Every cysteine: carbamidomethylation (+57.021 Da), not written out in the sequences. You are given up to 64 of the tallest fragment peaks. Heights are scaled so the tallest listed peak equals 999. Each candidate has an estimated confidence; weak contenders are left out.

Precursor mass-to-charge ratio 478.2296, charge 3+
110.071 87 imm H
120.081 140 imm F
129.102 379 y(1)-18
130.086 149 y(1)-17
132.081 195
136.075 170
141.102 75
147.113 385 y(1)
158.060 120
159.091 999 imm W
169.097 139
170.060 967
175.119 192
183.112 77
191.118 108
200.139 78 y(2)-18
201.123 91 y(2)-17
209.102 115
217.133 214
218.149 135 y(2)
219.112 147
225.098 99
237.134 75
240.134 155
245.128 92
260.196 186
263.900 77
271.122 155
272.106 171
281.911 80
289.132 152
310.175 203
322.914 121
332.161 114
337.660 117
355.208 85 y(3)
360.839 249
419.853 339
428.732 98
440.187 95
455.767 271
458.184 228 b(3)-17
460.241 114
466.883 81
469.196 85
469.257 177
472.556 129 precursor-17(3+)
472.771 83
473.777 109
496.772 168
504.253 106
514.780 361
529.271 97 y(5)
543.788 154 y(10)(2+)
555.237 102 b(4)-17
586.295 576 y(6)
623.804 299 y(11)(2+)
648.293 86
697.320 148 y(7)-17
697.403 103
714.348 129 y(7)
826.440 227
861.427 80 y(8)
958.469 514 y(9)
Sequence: WCKPFQGSSHAK (99%)
PTMs: only the fixed ones | Chemical formula: C64H93N19O17S | Precursor mass error: -3.3 ppm | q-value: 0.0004 | Source protein: Small ribosomal subunit protein uS12 (MGAL_10B005683, A0A8B6DVT2) | Species: Mytilus galloprovincialis | Order not fixed by the main ion series: none

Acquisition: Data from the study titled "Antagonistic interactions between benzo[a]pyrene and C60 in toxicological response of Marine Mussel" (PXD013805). Derived from Mytilus galloprovincialis. Marine mussels were exposed for 3 days to benzo[a]pyrene, fullerene (nC60) or mixtures of benzo[a]pyrene with 1 mg/L nC60, against a DMSO vehicle control, to study the interaction of the two contaminants. Label-free shotgun proteomics of digestive gland tissue (3 pooled mussels per replicate) was used alongside DNA damage biomarkers and chemical uptake measurements. Sample conditions: material: digestive gland. The proteins underwent trypsin digestion. Instrument: LTQ Orbitrap Velos.